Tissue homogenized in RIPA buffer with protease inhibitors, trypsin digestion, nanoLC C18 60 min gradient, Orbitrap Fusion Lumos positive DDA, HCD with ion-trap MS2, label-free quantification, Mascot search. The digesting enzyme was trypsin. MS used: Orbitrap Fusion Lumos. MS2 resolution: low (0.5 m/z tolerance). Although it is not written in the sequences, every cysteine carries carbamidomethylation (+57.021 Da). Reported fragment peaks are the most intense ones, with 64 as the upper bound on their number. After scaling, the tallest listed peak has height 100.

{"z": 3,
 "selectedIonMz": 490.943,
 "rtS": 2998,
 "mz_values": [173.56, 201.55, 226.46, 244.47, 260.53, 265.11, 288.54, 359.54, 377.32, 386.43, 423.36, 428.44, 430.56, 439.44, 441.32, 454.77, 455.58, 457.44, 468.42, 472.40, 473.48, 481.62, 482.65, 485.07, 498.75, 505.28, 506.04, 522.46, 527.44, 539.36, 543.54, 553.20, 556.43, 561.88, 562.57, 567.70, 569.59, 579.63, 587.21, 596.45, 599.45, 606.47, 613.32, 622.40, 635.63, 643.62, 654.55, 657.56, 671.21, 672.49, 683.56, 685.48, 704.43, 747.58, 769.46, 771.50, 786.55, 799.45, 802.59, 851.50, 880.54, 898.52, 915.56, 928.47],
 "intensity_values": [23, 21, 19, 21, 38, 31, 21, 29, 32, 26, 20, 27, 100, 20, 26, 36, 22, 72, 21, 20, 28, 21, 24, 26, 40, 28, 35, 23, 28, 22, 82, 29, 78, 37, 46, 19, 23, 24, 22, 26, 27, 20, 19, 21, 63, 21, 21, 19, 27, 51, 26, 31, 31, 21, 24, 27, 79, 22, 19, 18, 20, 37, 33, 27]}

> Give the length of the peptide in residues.
Residues: 14.

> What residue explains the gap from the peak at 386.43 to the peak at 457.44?
Delta = 71.01; match: alanine (A) (residue mass 71.04).

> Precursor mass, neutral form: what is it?
Take the m/z, subtract 1.00728, multiply what remains by 3, and you get 1469.807 Da.

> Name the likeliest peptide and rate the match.
GKEAAVENEIAVLK - high

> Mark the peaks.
{"260.53": "y2+", "359.54": "y3+", "430.56": "y4+", "543.54": "y5+", "672.49": "y6+", "786.55": "y7+", "915.56": "y8+", "643.62": "y12++", "386.43": "b4+", "457.44": "b5+", "556.43": "b6+", "685.48": "b7+", "799.45": "b8+", "928.47": "b9+", "606.47": "b12++", "439.44": "b5-H2O+", "539.36": "b6-NH3+"}

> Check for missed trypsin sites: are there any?
Missed cleavage count: 1; located after K2.

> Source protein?
Calcium/calmodulin-dependent protein kinase type 1B (PNCK, A0A6J0TRE1), residues 56 to 69.

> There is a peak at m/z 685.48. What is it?
m/z 685.48 is due to b7+, that is, the first 7 residues (GKEAAVE), charge 1+.

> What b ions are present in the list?
b4, b5, b6, b7, b8, b9 and b12.